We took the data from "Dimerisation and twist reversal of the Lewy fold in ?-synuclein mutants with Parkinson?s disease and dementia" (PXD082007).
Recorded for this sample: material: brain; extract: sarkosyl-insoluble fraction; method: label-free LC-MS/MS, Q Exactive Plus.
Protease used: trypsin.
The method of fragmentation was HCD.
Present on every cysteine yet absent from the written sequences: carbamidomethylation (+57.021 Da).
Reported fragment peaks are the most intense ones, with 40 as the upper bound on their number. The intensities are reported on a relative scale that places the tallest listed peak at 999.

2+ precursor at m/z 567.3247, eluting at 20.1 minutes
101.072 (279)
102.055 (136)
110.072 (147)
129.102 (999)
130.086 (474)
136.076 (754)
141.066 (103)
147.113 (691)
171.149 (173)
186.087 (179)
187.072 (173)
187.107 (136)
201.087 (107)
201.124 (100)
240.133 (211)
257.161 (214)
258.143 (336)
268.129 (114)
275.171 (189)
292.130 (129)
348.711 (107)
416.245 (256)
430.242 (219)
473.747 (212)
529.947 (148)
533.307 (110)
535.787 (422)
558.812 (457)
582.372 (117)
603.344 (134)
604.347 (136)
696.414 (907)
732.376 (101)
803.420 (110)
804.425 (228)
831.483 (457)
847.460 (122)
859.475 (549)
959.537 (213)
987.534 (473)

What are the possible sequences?
VVRNLNYQK
Confidence: secure
Competing matches: none

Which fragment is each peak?
imm. Q at 101.072 | y1-H2O at 129.102 | y1-NH3 at 130.086 | imm. Y at 136.076 | y1 at 147.113 | a2 at 171.149 | y2-H2O at 257.161 | y2-NH3 at 258.143 | y4-NH3++ at 268.129 | y2 at 275.171 | int YQ at 292.130 | b6++ at 348.711 | b7++ at 430.242 | precursor-NH3++ at 558.812 | b5 at 582.372 | b6 at 696.414 | a7 at 831.483 | b7 at 859.475 | a8 at 959.537 | b8 at 987.534

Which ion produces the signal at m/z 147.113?
m/z 147.113 = y1; the last residue (K), charge 1+.

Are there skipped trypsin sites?
The number of missed sites is 1: after R3.

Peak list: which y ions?
y1 and y2.